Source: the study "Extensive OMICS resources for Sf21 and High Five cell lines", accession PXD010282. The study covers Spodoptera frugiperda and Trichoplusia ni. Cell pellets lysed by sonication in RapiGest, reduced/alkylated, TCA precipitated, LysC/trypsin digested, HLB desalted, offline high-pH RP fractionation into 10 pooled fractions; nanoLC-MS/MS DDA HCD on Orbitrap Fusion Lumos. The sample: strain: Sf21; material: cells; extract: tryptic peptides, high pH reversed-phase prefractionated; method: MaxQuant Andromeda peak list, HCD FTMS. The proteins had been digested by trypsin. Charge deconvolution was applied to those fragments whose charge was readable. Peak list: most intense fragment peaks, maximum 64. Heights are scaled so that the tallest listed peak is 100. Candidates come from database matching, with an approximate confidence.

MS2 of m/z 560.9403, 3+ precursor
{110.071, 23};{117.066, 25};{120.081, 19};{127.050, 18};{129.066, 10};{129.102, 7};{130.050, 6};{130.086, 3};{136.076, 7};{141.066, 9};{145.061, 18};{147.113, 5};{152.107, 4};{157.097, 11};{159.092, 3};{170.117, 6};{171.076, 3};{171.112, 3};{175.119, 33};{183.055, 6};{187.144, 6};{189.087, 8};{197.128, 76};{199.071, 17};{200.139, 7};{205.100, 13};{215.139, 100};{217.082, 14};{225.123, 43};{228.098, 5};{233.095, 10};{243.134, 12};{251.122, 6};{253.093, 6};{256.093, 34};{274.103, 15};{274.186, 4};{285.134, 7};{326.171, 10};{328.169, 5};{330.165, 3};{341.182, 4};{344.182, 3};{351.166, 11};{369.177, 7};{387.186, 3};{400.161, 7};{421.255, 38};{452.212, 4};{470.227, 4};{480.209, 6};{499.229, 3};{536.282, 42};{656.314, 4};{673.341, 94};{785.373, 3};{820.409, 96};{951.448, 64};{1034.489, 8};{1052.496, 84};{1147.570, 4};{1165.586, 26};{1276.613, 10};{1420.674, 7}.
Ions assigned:
* 110.07 = Imm-H
* 117.07 = int GS-CO
* 120.08 = Imm-F
* 127.05 = int GS-H2O
* 145.06 = int GS
* 171.11 = int LG
* 175.12 = y1
* 189.09 = int SE-CO
* 199.07 = int SE-H2O
* 205.10 = int TM-CO
* 215.14 = a2
* 217.08 = int SE
* 225.12 = b2-H2O
* 233.10 = int TM
* 243.13 = b2
* 253.09 = int HD
* 256.09 = int GSE-H2O
* 274.10 = int GSE
* 274.19 = y2
* 285.13 = int FH
* 326.17 = int ELT-H2O
* 328.17 = y5-H2O++
* 330.17 = int SEL
* 344.18 = int ELT
* 369.18 = b4-H2O
* 387.19 = b4
* 400.16 = int FHD
* 421.26 = y3
* 499.23 = int HDFV
* 536.28 = y4
* 656.31 = y5-NH3
* 673.34 = y5
* 820.41 = y6
* 951.45 = y7
* 1034.49 = y8-H2O
* 1052.50 = y8
* 1147.57 = y9-H2O
* 1165.59 = y9
* 1276.61 = y10-H2O
* 1420.67 = y12-H2O
First choice: ELGSELTMFHDFVR (firm)
Mods: none | Molecular formula: C75H113N19O23S | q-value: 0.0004